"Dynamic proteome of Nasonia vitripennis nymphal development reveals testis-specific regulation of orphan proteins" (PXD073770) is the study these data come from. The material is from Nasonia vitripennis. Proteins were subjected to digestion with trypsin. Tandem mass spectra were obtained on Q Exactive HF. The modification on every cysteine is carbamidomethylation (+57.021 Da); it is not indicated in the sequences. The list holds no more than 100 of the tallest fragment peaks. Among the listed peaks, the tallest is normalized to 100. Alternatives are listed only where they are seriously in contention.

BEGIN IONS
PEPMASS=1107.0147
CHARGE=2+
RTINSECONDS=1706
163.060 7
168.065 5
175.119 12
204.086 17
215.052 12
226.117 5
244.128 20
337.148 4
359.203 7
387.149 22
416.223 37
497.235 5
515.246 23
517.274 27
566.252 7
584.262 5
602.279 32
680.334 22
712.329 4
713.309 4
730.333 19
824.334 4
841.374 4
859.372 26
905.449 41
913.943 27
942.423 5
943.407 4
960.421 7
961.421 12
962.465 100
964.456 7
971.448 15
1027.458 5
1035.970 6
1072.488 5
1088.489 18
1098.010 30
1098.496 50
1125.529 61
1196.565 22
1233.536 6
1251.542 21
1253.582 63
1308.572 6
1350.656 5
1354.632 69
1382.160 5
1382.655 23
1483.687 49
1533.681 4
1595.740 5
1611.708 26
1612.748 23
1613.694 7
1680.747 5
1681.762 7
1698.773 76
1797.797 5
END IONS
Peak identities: 175.119 = y1, 359.203 = y3, 416.223 = y4, 517.274 = y5, 680.334 = y6, 905.449 = y8, 962.465 = y9, 1125.529 = y10, 1196.565 = y11, 1253.582 = y12, 1354.632 = y13, 1483.687 = y14, 1611.708 = y15, 1698.773 = y16, 913.943 = y17^2, 971.448 = y18^2, 1035.970 = y19^2, 387.149 = b4, 515.246 = b5, 602.279 = b6, 730.333 = b7, 859.372 = b8, 960.421 = b9, 1088.489 = b11, 1251.542 = b12, 1308.572 = b13, 1533.681 = b15, 1797.797 = b17, 1680.747 = y16-H2O, 1681.762 = y16-NH3, 1027.458 = y19-NH3^2, 497.235 = b5-H2O, 584.262 = b6-H2O, 712.329 = b7-H2O, 713.309 = b7-NH3, 841.374 = b8-H2O, 942.423 = b9-H2O, 943.407 = b9-NH3, 1233.536 = b12-H2O, 244.128 = a3, 1098.010 = p-H2O^2, 1098.496 = p-NH3^2, 226.117 = internal PQ
Best match: AAEDKSQETGAYGPQYTGPSR (99%)
Calculated monoisotopic mass: 2212.0033 Da | Precursor mass error: +5.2 ppm | Matched intensity: 87% | Bond coverage: 17 of 20 | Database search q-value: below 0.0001 | Organism: Nasonia vitripennis | Measured neutral mass: 2212.015 Da | Order taken from the database: P14-Q15, P19-S20